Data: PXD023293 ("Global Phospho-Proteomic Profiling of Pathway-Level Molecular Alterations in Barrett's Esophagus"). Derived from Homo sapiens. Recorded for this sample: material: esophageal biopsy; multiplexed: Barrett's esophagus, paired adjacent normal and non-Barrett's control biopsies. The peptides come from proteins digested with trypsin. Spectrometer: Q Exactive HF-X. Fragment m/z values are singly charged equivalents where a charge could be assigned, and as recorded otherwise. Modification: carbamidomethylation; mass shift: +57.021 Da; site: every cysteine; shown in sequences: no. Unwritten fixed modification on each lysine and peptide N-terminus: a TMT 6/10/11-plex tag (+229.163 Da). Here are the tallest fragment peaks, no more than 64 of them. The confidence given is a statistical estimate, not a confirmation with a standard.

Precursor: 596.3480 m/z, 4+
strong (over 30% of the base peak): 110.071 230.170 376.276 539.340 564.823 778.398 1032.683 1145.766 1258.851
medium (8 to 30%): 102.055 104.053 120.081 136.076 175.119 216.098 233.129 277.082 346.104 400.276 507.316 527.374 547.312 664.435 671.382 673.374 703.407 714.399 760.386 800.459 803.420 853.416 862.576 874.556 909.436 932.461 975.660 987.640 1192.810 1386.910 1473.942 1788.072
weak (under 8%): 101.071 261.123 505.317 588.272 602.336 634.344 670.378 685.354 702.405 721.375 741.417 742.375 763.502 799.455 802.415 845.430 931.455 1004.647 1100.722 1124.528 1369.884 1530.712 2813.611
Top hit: GLM(+15.99)SSGMSQLIGLKEK
Confidence: very strong
Modifications: oxidation on M3; Monoisotopic mass: 2381.3631 Da; Precursor error: -0.1 ppm; Share of listed intensity explained: 55%; Backbone bonds with an ion: 14 of 15; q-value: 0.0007; From protein: Plakophilin-1 (PKP1, Q13835); Taxon: Homo sapiens; Order taken from the database: G1-L2
Annotated peaks:
- 376.276: y(1)
- 505.317: y(2)
- 862.576: y(3)
- 975.660: y(4)
- 1032.683: y(5)
- 1145.766: y(6)
- 1258.851: y(7)
- 1386.910: y(8)
- 1473.942: y(9)
- 400.276: b(2)
- 547.312: b(3)
- 634.344: b(4)
- 721.375: b(5)
- 778.398: b(6)
- 909.436: b(7)
- 1124.528: b(9)
- 1369.884: y(8)-NH3
- 714.399: b(6)-CH4SO
- 760.386: b(6)-H2O
- 216.098: internal SQ
- 101.071: imm. Q
- 102.055: imm. E
- 104.053: imm. M
- 230.170: whole tag